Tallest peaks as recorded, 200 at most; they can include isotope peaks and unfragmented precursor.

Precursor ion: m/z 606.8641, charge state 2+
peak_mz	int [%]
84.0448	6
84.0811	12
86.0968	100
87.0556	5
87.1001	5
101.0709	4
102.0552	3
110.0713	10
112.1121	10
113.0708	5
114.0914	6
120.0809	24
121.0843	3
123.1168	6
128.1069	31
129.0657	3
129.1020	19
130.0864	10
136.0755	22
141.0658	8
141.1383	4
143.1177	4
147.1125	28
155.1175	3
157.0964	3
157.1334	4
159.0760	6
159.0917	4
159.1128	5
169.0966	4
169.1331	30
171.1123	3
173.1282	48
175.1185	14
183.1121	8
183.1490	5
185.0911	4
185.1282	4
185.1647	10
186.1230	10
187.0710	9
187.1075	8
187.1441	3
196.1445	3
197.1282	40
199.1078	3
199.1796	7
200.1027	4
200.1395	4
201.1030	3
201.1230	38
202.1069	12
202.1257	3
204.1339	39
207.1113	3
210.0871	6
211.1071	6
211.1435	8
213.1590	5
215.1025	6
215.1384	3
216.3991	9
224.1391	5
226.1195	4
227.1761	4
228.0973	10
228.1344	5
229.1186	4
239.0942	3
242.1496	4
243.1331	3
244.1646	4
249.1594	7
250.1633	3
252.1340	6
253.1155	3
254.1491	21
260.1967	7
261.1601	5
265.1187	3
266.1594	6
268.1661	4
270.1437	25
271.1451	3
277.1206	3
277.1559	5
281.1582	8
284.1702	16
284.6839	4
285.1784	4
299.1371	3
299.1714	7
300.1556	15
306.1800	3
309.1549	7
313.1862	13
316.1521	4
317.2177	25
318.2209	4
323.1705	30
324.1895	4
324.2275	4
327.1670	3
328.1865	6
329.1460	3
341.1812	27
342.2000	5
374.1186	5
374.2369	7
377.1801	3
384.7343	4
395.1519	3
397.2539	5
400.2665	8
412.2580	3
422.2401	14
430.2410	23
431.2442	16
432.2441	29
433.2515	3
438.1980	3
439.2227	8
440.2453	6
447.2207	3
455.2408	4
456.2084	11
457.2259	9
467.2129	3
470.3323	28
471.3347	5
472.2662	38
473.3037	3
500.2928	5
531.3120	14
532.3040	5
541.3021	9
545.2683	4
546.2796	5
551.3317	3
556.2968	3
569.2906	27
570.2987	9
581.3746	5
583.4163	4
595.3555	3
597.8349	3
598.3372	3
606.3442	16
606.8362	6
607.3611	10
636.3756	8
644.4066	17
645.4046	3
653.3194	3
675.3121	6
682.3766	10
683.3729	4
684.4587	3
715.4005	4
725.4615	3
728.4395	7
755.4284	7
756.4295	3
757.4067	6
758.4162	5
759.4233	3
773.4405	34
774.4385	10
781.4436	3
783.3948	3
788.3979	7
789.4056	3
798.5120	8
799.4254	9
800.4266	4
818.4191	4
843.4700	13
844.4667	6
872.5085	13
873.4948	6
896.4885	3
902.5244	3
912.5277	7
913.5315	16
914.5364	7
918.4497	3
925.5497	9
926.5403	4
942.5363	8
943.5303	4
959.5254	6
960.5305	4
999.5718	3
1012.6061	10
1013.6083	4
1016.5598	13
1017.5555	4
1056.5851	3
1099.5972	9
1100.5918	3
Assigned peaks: 84.0811 (imm K-NH3); 86.0968 (imm L/I); 87.0556 (imm N); 87.1001 (imm L/I+i); 129.1020 (y1-H2O); 130.0864 (y1-NH3); 147.1125 (y1); 173.1282 (a2); 183.1121 (b2-H2O); 201.1230 (b2); 202.1257 (b2+i); 260.1967 (y2); 324.2275 (internal-LPL); 328.1865 (internal-LVD); 329.1460 (internal-VDN); 470.3323 (y4); 471.3347 (y4+i); 583.4163 (y5); 684.4587 (y6); 798.5120 (y7); 913.5315 (y8); 914.5364 (y8+i); 1012.6061 (y9); 1013.6083 (y9+i)
Sequence: SLVDNTLPLLK - 99%
Molecular formula: C55H97N13O17; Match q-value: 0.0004; Observed mass: 1211.714 Da; Residues the ladder does not order: S1-L2, P8-L9

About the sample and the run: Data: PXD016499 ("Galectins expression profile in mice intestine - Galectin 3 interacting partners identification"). organism=Mus musculus. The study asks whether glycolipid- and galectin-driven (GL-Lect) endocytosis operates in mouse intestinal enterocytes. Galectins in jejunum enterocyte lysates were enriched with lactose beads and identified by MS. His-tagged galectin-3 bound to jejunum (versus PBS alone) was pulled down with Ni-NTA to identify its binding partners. Sample conditions: strain: C57BL/6; material: jejunum enterocytes. The sample was digested using trypsin. Ion dissociation was performed by HCD.